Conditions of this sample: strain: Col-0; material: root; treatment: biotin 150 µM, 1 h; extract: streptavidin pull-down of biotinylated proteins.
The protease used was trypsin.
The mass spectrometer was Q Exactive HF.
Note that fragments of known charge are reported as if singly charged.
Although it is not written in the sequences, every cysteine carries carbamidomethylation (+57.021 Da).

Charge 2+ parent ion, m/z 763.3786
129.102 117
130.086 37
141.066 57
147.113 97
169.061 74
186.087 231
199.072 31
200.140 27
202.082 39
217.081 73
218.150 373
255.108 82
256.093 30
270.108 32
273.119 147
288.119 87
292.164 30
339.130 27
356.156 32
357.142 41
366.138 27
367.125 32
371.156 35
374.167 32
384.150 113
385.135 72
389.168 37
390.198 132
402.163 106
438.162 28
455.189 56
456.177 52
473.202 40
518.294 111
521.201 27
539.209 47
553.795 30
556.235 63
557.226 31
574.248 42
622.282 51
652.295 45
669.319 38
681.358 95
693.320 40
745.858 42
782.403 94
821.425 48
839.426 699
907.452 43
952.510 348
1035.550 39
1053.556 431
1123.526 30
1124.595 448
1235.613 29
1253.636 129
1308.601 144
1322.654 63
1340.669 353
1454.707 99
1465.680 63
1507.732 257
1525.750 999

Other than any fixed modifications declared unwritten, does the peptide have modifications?
No, nothing to report.

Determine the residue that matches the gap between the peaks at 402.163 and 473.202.
Observed difference: 71.039. Matching residue: alanine (A). Residue mass: 71.037.

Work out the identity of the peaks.
147.11 -> y1 | 218.15 -> y2 | 390.20 -> y4 | 518.29 -> y5 | 681.36 -> y6 | 782.40 -> y7 | 839.43 -> y8 | 952.51 -> y9 | 1053.56 -> y10 | 1124.60 -> y11 | 1253.64 -> y12 | 1340.67 -> y13 | 1454.71 -> y14 | 186.09 -> b2 | 273.12 -> b3 | 402.16 -> b4 | 473.20 -> b5 | 574.25 -> b6 | 1308.60 -> b13 | 129.10 -> y1-H2O | 130.09 -> y1-NH3 | 200.14 -> y2-H2O | 1035.55 -> y10-H2O | 553.80 -> y11-H2O++ | 1322.65 -> y13-H2O | 169.06 -> b2-NH3 | 255.11 -> b3-H2O | 256.09 -> b3-NH3 | 384.15 -> b4-H2O | 385.14 -> b4-NH3 | 455.19 -> b5-H2O | 456.18 -> b5-NH3 | 556.24 -> b6-H2O | 557.23 -> b6-NH3 | 669.32 -> b7-H2O | 374.17 -> a4 | 1525.75 -> parent | 199.07 -> internal-SE-H2O | 202.08 -> internal-NS | 217.08 -> internal-SE | 270.11 -> internal-SEA-H2O | 288.12 -> internal-SEA | 292.16 -> internal-YK | 389.17 -> internal-SEAT

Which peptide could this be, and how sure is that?
ANSEATLGTYKGDAK
Confidence: confident
Could also be: none

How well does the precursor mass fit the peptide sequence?
The error is +0.4 ppm relative to the theoretical m/z of 763.3783.

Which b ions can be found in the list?
b2, b3, b4, b5, b6 and b13.